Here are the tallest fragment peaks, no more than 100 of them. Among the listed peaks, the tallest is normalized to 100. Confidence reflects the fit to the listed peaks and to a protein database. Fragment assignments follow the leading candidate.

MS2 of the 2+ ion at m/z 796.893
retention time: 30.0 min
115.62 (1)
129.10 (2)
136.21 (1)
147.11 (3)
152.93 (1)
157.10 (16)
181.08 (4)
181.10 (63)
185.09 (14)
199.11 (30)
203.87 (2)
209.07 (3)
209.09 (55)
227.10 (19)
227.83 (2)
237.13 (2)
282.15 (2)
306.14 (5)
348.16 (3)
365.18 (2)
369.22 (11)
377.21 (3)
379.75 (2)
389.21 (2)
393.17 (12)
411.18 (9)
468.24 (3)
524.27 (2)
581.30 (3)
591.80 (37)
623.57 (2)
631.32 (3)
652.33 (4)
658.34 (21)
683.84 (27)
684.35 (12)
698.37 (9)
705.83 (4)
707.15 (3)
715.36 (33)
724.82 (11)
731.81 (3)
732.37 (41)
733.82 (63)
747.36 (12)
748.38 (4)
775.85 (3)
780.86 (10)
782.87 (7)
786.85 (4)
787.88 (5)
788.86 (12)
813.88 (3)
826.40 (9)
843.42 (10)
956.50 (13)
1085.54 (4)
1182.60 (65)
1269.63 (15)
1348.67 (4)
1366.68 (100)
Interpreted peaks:
  129.10 y1-H2O
  147.11 y1
  157.10 int. PS-CO
  185.09 int. PS
  199.11 a2
  209.09 b2-H2O
  227.10 b2
  282.15 int. PPS
  306.14 b3-H2O
  377.21 y3
  393.17 b4-H2O
  411.18 b4
  524.27 int. PSPEL
  591.80 y11^2+
  652.33 int. PSPELQ
  658.34 y6
  683.84 y13^2+
  715.36 y7
  732.37 y14^2+
  787.88 precursor-H2O^2+
  826.40 y8-NH3
  843.42 y8
  956.50 y9
  1085.54 y10
  1182.60 y11
  1269.63 y12
  1348.67 y13-H2O
  1366.68 y13
ID: [+42.0106]-SPPSPELQGPPSTEK
Probability: 0.99
Close rivals: nothing close
Elemental formula: C69H109N17O26 | Backbone bonds with an ion: 11 of 14 | Protein match: Bcl-2-like protein 12 (BCL2L12, Q9HB09) | Residues: 108-122 | Organism: Homo sapiens | Neutral mass: 1591.771 Da

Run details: Organism of origin: Homo sapiens. Protease for the digest: trypsin. Precursor fragmentation: HCD.